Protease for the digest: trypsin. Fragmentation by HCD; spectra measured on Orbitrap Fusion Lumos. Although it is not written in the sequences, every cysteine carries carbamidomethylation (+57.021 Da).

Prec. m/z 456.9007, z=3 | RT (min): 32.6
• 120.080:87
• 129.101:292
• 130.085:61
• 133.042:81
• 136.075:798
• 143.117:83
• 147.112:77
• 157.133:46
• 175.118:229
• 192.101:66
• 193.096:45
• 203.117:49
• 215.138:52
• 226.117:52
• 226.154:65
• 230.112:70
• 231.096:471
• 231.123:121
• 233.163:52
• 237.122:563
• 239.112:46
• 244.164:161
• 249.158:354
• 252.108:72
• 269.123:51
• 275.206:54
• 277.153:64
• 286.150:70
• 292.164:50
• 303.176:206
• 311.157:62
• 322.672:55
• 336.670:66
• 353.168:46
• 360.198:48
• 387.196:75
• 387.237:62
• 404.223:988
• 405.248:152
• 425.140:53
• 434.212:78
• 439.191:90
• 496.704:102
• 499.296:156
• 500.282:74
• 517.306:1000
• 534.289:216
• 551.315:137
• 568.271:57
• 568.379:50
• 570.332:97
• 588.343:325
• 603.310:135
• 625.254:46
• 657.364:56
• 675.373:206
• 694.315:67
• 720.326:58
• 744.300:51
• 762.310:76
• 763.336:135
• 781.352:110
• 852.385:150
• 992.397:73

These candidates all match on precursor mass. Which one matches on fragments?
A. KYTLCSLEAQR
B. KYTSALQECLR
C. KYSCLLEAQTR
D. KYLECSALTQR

Option D. Matched ions (b and y): 3 for A, 3 for B, 3 for C and 12 for D.

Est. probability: 0.99
Peak assignments:
133.042: C(cam) immonium
136.075: Y immonium
175.118: y1
215.138: LT internal
230.112: TQ internal
249.158: YL-CO internal
277.153: YL internal
286.150: y2-NH3
292.164: b2
303.176: y2
387.196: y3-NH3
387.237: b3-H2O
404.223: y3
405.248: b3
499.296: y4-H2O
500.282: y4-NH3
517.306: y4
534.289: b4
570.332: y5-H2O
588.343: y5
657.364: y6-H2O
675.373: y6
694.315: b5
763.336: b6-H2O
781.352: b6
852.385: b7